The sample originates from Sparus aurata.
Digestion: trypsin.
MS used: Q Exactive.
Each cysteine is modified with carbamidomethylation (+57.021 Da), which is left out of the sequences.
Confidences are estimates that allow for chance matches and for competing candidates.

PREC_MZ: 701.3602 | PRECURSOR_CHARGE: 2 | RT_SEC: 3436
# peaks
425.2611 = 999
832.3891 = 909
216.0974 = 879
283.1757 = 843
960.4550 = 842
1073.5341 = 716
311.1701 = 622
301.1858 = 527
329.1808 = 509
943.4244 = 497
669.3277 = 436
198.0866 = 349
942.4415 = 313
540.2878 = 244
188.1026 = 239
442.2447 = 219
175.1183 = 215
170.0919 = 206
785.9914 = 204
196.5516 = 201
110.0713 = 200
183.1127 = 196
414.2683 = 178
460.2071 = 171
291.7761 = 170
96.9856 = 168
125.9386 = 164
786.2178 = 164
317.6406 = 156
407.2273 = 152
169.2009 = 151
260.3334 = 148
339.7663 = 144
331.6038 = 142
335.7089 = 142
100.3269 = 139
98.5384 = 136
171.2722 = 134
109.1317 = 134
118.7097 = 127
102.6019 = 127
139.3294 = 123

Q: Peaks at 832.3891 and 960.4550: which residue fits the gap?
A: gap=128.0659; residue=glutamine (Q); residue mass=128.0586

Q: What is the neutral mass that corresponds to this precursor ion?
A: Neutral mass: 1400.706 Da; formula: (m/z − 1.00728) × 2.

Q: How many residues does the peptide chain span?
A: The peptide is 12 residues long.

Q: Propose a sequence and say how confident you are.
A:
1. GGTLIQYEDHLR - confident

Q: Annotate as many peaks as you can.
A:
175.1183 y1
425.2611 y3
540.2878 y4
669.3277 y5
832.3891 y6
960.4550 y7
1073.5341 y8
216.0974 b3
329.1808 b4
942.4415 y7-H2O
943.4244 y7-NH3
198.0866 b3-H2O
311.1701 b4-H2O
188.1026 a3
301.1858 a4
110.0713 imm. H

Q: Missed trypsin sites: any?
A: The peptide contains none.

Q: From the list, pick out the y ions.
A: y1, y3, y4, y5, y6, y7 and y8.